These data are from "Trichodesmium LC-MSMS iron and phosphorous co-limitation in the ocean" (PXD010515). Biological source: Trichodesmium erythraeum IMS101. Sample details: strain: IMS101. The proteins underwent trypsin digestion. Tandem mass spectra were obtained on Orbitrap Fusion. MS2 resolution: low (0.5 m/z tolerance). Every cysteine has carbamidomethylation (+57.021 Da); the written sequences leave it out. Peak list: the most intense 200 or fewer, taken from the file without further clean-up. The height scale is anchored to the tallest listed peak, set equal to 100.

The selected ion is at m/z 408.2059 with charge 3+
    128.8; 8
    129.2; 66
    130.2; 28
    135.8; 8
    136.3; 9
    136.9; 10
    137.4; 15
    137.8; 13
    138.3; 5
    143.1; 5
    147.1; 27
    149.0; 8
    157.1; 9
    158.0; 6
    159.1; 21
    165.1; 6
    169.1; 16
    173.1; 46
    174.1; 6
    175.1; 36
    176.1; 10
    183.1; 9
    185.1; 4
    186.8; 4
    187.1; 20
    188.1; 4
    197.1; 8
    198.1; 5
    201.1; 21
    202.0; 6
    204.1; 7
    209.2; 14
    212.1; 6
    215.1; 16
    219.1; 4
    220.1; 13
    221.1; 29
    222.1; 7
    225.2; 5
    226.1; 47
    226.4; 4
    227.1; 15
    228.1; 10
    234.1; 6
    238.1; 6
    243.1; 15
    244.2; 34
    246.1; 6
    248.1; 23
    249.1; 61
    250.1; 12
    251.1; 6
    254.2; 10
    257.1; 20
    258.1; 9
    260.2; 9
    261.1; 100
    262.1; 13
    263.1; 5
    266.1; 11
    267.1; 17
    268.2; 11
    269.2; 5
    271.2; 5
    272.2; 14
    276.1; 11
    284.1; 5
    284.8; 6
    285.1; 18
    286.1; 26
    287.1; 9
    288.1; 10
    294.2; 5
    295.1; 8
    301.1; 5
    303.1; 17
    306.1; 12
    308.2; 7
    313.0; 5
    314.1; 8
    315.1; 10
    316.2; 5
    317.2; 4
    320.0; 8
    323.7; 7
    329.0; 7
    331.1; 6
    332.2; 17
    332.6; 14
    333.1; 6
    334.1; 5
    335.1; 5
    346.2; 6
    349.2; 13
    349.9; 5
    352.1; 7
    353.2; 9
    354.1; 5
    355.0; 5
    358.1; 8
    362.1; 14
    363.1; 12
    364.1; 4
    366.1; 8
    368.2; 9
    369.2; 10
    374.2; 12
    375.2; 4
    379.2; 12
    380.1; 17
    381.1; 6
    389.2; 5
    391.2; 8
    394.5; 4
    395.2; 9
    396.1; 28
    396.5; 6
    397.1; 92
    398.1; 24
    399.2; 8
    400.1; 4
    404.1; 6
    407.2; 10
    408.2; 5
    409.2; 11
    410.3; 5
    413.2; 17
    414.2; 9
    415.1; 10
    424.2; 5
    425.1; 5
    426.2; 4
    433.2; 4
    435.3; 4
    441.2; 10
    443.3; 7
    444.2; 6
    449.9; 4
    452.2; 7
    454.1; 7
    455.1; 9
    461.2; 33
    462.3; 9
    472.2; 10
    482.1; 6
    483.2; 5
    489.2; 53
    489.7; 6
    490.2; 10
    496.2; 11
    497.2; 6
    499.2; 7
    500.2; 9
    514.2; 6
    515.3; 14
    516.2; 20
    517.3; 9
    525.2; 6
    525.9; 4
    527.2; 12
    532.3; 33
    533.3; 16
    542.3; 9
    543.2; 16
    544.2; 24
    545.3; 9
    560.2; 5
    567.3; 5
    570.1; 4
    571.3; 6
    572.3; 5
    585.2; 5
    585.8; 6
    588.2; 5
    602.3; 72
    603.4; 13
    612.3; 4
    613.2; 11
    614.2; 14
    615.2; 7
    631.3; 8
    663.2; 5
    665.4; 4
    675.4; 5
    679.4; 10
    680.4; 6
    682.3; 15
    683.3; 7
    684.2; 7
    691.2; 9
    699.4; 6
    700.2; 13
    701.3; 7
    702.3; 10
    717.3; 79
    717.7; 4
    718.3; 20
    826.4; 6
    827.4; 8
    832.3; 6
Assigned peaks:
y1 +K 147.1
y2 +N 261.1
y3 +I 374.2
y4 +S 461.2
y5 +A 532.3
y6 +F 679.4
y7 +F 826.4
b3 +MQH 397.1
b4 +F 544.2
b5 +F 691.2
y1-H2O 129.2
b3-H2O 379.2
b3-NH3 380.1
b4-NH3 527.2
a3 369.2
y2-H2O or b2-NH3 243.1
y3 isotope 375.2
b3 isotope 398.1
y4 isotope 462.3
b4 isotope 545.3
Candidate peptides:
* MQHFFASINK, very high, 99%
Formula: C56H83N15O14S; Calculated monoisotopic mass: 1221.5965 Da; Precursor mass error: -0.5 ppm; Cleavages seen: 7 of 9; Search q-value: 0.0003; Organism: Trichodesmium erythraeum; Order not fixed by the main ion series: M1-H3